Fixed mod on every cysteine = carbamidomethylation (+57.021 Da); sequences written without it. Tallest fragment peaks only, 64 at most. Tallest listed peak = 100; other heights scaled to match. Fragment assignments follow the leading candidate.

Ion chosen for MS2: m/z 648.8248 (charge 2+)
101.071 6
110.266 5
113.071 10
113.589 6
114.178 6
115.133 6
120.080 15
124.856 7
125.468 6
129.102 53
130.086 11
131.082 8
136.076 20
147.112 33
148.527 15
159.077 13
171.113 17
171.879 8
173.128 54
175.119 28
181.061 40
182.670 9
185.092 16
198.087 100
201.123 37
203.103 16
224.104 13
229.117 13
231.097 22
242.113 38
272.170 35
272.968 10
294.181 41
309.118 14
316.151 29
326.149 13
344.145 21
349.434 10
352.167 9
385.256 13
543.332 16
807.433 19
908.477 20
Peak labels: 175.12 [y1], 272.17 [y2], 385.26 [y3], 543.33 [y5], 807.43 [y7], 908.48 [y8], 159.08 [b2], 242.11 [b3-18], 131.08 [a2], 136.08 [imm. Y]
Proposed sequence: ASTETTYSALPR (high, 99%)
PTMs: none | Theoretical neutral mass: 1295.6357 Da | Mass error: -0.5 ppm | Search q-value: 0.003 | Neutral mass: 1295.635 Da | Order not shown by the fragments: A1-S2, T3-E4, T6-Y7, S8-A9

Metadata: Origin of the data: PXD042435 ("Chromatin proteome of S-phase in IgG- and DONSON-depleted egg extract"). Taxonomy: Xenopus laevis. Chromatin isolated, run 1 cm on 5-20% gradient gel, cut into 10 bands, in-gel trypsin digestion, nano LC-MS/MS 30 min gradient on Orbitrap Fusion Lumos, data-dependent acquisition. The protease used was trypsin. Data acquired on Orbitrap Fusion Lumos.